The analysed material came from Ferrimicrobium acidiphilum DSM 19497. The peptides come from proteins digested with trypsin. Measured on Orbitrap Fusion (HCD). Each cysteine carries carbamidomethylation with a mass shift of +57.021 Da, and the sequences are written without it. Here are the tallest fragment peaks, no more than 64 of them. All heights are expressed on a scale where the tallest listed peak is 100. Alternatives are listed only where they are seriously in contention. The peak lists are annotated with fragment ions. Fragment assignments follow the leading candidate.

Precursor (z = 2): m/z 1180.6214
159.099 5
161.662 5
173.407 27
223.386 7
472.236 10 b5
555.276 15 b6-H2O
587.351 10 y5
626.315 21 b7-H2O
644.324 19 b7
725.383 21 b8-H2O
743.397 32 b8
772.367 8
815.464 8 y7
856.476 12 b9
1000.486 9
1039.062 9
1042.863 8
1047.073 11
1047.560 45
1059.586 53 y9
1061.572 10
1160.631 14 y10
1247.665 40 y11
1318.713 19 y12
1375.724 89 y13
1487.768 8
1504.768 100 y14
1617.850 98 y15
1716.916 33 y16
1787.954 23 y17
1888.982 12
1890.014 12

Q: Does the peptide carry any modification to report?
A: No modification to report.

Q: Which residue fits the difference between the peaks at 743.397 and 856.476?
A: Gap of 113.079 observed, consistent with residue mass 113.084 for leucine or isoleucine (L/I).

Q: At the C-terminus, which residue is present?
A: Arginine, symbol R.

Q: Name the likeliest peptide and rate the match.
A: LGATETAVIEGASTPFEVAEVLR (0.99)

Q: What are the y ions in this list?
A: y5, y7, y9, y10, y11, y12, y13, y14, y15, y16 and y17.

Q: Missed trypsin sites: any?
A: No missed cleavages.